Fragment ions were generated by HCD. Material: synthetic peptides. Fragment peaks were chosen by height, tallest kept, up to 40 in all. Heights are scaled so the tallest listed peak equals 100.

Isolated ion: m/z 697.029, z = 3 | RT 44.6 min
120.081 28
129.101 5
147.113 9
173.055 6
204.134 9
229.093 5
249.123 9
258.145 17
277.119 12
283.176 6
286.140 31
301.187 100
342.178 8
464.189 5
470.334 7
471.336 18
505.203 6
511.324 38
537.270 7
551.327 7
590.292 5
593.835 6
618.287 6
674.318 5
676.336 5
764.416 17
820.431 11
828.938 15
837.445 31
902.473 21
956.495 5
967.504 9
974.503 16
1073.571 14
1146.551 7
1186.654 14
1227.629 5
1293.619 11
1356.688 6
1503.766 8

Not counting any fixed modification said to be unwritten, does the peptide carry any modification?
No modifications to list.

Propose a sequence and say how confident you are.
DGIFENNIIVHPNDPLPGK
P(correct): 99%
Next best: n/a

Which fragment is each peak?
- y3, 301.187
- y5, 511.324
- y8, 837.445
- b3, 286.140
- imm F, 120.081
- y16^2, 902.473
- a3, 258.145
- y14^2, 764.416
- y9, 974.503
- y15^2, 828.938
- y10, 1073.571
- y11, 1186.654
- FE internal, 277.119
- FE-28 internal, 249.123
- y1, 147.113
- y2, 204.134
- NNI internal, 342.178
- PNDPL internal, 537.270
- y11^2, 593.835
- y3-18, 283.176
- FENN internal, 505.203
- b2, 173.055
- NN internal, 229.093
- y9-18, 956.495
- y1-18, 129.101
- HPND internal, 464.189

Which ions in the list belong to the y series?
y1, y2, y3, y5, y8, y9, y10, y11, y14, y15 and y16.

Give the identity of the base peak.
Peak at m/z 301.187, assigned y3: the last 3 residues (PGK), charge 1+.

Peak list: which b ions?
b2 and b3.

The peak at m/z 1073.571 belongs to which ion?
m/z 1073.571 is assigned as y10, that is, the last 10 residues (VHPNDPLPGK), charge 1+.